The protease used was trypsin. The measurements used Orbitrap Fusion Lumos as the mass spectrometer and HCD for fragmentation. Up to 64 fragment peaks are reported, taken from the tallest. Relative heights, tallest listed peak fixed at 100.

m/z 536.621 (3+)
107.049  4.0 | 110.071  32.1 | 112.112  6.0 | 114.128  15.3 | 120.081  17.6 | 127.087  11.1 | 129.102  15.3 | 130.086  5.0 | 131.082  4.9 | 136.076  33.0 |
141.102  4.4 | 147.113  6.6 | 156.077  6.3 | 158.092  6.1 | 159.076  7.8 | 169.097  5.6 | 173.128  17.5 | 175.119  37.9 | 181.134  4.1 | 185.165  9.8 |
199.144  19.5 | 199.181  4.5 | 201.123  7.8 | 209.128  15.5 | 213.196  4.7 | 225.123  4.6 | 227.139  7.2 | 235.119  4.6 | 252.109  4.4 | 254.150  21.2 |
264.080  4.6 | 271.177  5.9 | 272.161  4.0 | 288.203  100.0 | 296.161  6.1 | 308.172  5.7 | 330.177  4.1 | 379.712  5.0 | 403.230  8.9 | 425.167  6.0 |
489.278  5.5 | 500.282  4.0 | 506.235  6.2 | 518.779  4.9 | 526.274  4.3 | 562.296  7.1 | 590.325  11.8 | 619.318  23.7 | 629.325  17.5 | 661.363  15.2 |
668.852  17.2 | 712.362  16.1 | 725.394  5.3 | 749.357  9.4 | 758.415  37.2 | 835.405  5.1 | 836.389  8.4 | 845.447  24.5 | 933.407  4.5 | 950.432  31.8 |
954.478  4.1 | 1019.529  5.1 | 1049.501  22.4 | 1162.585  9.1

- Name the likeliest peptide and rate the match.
  ASLVNSPARPPDDIR
Match confidence: 99%

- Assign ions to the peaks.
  [(175.119, "y1"), (288.203, "y2"), (403.230, "y3"), (712.362, "y6"), (518.779, "y9(2+)"), (562.296, "y10(2+)"), (619.318, "y11(2+)"), (668.852, "y12(2+)"), (725.394, "y13(2+)"), (159.076, "b2"), (272.161, "b3"), (158.092, "y1-17"), (271.177, "y2-17"), (1019.529, "y9-17"), (254.150, "b3-18"), (131.082, "a2"), (425.167, "int. PPDD")]

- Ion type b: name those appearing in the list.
  b2 and b3.

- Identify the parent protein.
  PH domain-containing protein (O3P69_008858, A0AAW0TPD5), residues 239 to 253.